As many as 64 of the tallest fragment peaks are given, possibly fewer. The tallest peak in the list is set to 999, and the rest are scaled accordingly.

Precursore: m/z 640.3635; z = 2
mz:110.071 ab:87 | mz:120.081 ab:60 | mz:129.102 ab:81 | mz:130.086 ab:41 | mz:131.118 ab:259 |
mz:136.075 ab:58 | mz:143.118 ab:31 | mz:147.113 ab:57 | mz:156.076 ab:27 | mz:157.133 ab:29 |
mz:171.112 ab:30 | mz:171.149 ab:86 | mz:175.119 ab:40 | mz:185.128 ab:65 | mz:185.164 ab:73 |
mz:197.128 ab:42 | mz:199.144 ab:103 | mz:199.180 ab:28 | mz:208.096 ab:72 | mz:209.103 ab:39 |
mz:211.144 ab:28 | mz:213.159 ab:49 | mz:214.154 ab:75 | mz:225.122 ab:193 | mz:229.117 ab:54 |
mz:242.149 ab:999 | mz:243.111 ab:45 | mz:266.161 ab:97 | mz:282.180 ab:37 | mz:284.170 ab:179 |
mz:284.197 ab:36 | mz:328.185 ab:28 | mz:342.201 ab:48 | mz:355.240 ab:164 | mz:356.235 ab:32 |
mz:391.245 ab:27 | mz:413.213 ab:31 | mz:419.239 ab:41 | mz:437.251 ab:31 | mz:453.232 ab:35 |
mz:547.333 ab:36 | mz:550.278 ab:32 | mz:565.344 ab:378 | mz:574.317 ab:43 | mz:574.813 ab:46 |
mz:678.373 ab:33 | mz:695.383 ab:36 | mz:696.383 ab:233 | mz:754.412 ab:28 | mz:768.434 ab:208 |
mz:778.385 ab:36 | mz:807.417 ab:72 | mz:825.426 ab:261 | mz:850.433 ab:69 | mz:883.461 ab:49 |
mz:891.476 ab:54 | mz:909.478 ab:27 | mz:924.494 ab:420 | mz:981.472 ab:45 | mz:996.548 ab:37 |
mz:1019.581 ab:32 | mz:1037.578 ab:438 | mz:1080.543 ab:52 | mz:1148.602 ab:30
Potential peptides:
  LQIVEMPLAHK via the M+1 peak [good]
Formula: C58H99N15O15S | Calculated monoisotopic mass: 1277.7166 Da | Share of listed intensity explained: 68% | Bonds covered: 7 of 10 | Measured neutral mass: 1278.712 Da (M+1 peak)
Peak labels: 110.071 (immonium H); 129.102 (y1-H2O); 130.086 (y1-NH3); 147.113 (y1); 157.133 (LA-CO internal); 185.128 (LA internal); 185.164 (IV-CO internal); 209.103 (AH internal); 211.144 (PL internal); 213.159 (IV internal); 214.154 (a2); 225.122 (b2-NH3); 229.117 (VE internal); 242.149 (b2); 266.161 (y2-H2O); 282.180 (PLA internal); 284.170 (y2); 342.201 (IVE internal); 413.213 (y7^2+); 419.239 (PLAH internal); 565.344 (y5); 574.317 (y10-H2O^2+); 574.813 (y10-NH3^2+); 696.383 (y6); 807.417 (y7-H2O); 825.426 (y7); 924.494 (y8); 1037.578 (y9); 1148.602 (y10-NH3)

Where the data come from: The material is from Homo sapiens. The digestion used trypsin. Frag. method: HCD.